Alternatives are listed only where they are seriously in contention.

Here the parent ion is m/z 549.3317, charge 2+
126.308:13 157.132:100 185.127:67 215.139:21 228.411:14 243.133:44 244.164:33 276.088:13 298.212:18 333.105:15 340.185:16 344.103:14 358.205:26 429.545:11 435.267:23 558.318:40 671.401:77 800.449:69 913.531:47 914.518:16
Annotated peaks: 244.164 is y2, 358.205 is y3, 558.318 is y5, 671.401 is y6, 800.449 is y7, 913.531 is y8, 185.127 is b2, 298.212 is b3, 157.132 is a2, 215.139 is internal LE-CO, 243.133 is internal LE
Peptide: ALLELSLNPK
Confidence in the match: 99%
Modifications: none | Share of listed intensity explained: 80% | Bond coverage: 6 of 9 | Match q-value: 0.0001 | Source protein: Serine/threonine-protein phosphatase 6 regulatory subunit (saps-1, B2D6K9) | Protein's organism: Caenorhabditis elegans | Neutral mass: 1096.649 Da | Order not fixed by the main ion series: A1-L2, S6-L7, P9-K10

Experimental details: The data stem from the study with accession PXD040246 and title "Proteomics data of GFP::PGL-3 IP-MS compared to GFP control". The sample was obtained from Caenorhabditis elegans. Sample conditions: material: embryos; treatment: heat stress (26 °C); extract: GFP-Trap immunoprecipitation. Digestion enzyme: trypsin. Which instrument and fragmentation? Orbitrap Exploris 480 and HCD.